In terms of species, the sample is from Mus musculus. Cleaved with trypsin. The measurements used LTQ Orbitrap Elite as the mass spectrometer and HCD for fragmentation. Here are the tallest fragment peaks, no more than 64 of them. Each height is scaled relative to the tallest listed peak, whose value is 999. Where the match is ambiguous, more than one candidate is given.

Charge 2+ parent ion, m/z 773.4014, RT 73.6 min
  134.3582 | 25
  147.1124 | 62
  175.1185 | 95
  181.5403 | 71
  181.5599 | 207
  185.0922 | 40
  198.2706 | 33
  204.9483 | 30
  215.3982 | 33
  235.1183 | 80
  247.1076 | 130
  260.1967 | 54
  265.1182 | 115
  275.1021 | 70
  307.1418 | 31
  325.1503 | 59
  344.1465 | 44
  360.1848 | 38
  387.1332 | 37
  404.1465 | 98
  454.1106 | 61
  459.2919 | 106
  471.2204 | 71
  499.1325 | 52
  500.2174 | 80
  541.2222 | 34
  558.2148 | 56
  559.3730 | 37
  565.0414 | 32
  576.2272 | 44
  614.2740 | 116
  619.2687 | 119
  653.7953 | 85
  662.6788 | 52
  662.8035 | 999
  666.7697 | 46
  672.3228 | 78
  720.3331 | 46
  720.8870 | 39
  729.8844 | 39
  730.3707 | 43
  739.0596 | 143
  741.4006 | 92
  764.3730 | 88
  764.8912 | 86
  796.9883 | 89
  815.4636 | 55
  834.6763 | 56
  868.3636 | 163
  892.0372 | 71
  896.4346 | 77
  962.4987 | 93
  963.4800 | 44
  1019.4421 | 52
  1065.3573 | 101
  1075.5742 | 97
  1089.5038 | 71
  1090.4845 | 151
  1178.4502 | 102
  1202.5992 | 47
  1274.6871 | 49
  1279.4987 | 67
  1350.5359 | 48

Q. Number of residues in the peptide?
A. It has 14 residues.

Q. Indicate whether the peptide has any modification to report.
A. Yes, the peptide bears oxidation on M7.

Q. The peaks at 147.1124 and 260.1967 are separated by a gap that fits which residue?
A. Subtraction gives 113.0843, which matches the residue mass of leucine or isoleucine (L/I) (113.0841).

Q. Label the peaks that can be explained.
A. 147.1124 y(1), 260.1967 y(2), 459.2919 y(4), 815.4636 y(7), 962.4987 y(8), 1075.5742 y(9), 1274.6871 y(11), 729.8844 y(13)(2+), 185.0922 b(2), 471.2204 b(5), 325.1503 b(4)-H2O, 741.4006 parent-CH4SO(2+), 764.8912 parent-NH3(2+)

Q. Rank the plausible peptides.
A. SPSAQLM[Oxidation]EQVAQLK
Confidence in the match: confident, 99%
Next best: none

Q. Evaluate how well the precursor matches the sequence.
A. Compared with the calculated m/z (773.4007), the error amounts to +0.9 ppm.

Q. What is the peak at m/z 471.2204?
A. The signal at m/z 471.2204 corresponds to b(5), namely the first 5 residues (SPSAQ), charge 1+.

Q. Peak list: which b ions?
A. b2 and b5.

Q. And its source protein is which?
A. Dynactin subunit 1 (Dctn1, O08788), residues 1183 to 1196.